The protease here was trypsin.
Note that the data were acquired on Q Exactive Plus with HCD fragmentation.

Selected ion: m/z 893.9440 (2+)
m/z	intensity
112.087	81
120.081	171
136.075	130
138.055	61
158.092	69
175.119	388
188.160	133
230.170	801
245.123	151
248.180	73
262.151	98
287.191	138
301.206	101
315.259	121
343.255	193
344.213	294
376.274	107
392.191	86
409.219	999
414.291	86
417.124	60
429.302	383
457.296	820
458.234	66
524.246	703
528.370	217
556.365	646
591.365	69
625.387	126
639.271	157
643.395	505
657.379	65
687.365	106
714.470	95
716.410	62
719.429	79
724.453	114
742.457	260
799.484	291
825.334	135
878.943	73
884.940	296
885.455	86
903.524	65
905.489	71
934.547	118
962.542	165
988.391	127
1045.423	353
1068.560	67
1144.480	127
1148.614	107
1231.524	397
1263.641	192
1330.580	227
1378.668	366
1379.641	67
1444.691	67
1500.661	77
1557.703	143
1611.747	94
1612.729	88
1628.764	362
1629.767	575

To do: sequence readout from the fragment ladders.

The precursor ion (m/z 893.9440, charge 2+) has a neutral mass of 1785.873 Da.

y ions: C-terminus first, starting mass water plus a proton (19.018):
y1 175.119: +156.101 = R
y2 262.151: +87.032 = S
y3 409.219: +147.068 = F
y4 524.246: +115.027 = D
y5 639.271: +115.025 = D
y ion 825.334: +186.063 = a gap consistent with W, or A + D, or E + G
y ion 988.391: +163.057 = Y
y ion 1045.423: +57.032 = G
y ion 1144.480: +99.057 = V
y ion 1231.524: +87.044 = S
y ion 1330.580: +99.056 = V
Subtracting the last y ion from MH+: 456.30 = a gap consistent with A + R, or L/I + N, or Q + V, after taking off the terminal +229.16

b series, N-terminal end first, starting from the mass of a proton (1.007):
b1 287.191: +286.184 = G with the terminal +229.16
b2 344.213: +57.022 = G
b3 457.296: +113.083 = L/I
b4 556.365: +99.069 = V
b5 643.395: +87.030 = S
b6 742.457: +99.062 = V
b7 799.484: +57.027 = G
b8 962.542: +163.058 = Y
b ion 1148.614: +186.072 = a gap consistent with W, or A + D, or E + G
b ion 1263.641: +115.027 = D
b ion 1378.668: +115.027 = D
Remaining mass between the last b ion and MH+ - H2O: 390.20 = a gap that this step does not resolve

These singly charged ions give only part of the sequence: (+229.16)-GGLVSVGY(186.072 Da)DDFSR. Read L as L or I.

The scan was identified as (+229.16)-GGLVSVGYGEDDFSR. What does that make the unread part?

186.072: GE, 186.064 by calculation
Its calculated mass is 1785.874 Da, and the precursor gives 1785.873.

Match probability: 99%
Annotation: 112.087 immonium R-NH3, 120.081 immonium F, 136.075 immonium Y, 158.092 y1-NH3, 175.119 y1, 230.170 tag ion, 245.123 y2-NH3, 262.151 y2, 287.191 b1, 344.213 b2, 392.191 y3-NH3, 409.219 y3, 417.124 internal GEDD, 429.302 a3, 457.296 b3, 524.246 y4, 528.370 a4, 556.365 b4, 625.387 b5-H2O, 639.271 y5, 643.395 b5, 714.470 a6, 724.453 b6-H2O, 742.457 b6, 799.484 b7, 825.334 y7, 884.940 precursor-H2O²⁺, 962.542 b8, 988.391 y8, 1045.423 y9, 1144.480 y10, 1148.614 b10, 1231.524 y11, 1263.641 b11, 1330.580 y12, 1378.668 b12